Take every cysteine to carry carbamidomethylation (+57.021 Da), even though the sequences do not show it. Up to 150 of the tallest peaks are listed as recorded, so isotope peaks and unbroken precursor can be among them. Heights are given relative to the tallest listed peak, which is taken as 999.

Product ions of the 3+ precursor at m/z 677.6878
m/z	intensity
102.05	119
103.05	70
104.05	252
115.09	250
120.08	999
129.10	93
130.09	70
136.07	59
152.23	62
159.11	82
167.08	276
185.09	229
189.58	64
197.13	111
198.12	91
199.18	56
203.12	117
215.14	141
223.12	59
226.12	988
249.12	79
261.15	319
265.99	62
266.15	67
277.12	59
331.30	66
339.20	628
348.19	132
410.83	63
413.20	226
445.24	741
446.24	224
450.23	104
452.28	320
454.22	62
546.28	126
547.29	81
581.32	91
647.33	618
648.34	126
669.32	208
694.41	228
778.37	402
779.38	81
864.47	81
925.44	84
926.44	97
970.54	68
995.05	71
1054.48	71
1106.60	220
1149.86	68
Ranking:
* ELPQLLPSVEFMTTPSGGK: 0.99
Modified residues: none
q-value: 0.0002
Source protein: Uncharacterized protein (Bm12386, A0A4E9F1V6)
Protein's organism: Brugia malayi
Neutral mass: 2030.042 Da
Stretches of unproven order: E1-L5, P7-V9, G17-K19
Interpreted peaks:
102.05,a1
104.05,immonium M
120.08,immonium F
129.10,y1-H2O
130.09,y1-NH3
167.08,int PS-H2O
185.09,int PS
198.12,int PQ-CO
215.14,a2
223.12,y5^2+
226.12,int PQ
249.12,int EF-CO
261.15,y3
277.12,int EF
339.20,int LPQ
348.19,y4
413.20,int PSVE
445.24,y5
446.24,y5 iso1
450.23,b4-H2O
452.28,int LPQL
454.22,y9-H2O^2+
546.28,y6
547.29,y6 iso1
581.32,b5
647.33,y7
648.34,y7 iso1
669.32,y13^2+
694.41,b6
778.37,y8
779.38,y8 iso1
925.44,y9
926.44,y9 iso1
1054.48,y10
1106.60,b10

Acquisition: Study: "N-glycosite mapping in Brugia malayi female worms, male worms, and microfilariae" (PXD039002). The material is from Brugia malayi. Recorded for this sample: material: whole worms; time: adult female; treatment: PNGase F deglycosylation in 18O water; extract: total tryptic peptides (no enrichment). Protein cleavage by trypsin. Recorded with HCD fragmentation (instrument: Q Exactive).